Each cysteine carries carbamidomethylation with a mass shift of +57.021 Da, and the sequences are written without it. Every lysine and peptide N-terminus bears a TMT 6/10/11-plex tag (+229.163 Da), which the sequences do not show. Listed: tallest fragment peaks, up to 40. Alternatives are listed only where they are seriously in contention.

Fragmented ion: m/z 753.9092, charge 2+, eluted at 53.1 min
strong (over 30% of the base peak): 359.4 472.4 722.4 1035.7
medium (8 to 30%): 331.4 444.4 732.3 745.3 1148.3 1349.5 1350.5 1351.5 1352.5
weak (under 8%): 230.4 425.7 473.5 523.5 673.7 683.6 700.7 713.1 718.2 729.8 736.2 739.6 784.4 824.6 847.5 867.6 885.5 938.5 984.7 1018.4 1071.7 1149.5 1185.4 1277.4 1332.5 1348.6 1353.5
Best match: EIPNTTVSNFR - 0.99
Modifications: only the fixed ones
Elemental formula: C63[13C]4H108N17[15N]O21
Monoisotopic mass: 1505.8041 Da
Precursor error: -0.2 ppm
Cleavages seen: 8 of 10
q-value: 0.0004
Protein match: Zinc finger protein 462 (ZNF462, Q96JM2)
Organism: Homo sapiens
Stretches of unproven order: N9-R11
Fragment annotation:
- 523.5: y4
- 824.6: y7
- 938.5: y8
- 1035.7: y9
- 359.4: b1
- 472.4: b2
- 683.6: b4
- 784.4: b5
- 885.5: b6
- 984.7: b7
- 1071.7: b8
- 867.6: b6-H2O
- 331.4: a1
- 444.4: a2
- 745.3: parent-H2O^2
- 473.5: b2 isotope

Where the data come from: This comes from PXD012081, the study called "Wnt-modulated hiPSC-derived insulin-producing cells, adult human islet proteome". The sample was sourced from Homo sapiens. Conditions of this sample: run type: fraction series; material: hiPSC-derived pancreatic endocrine cells and adult pancreatic islets (mixed in TMT pool); extract: basic pH reversed-phase peptide fraction. Digestion protease: trypsin. The mass spectrometer used was Orbitrap Fusion, with CID as the fragmentation method. Low-resolution MS/MS; allow 0.5 m/z on fragment masses.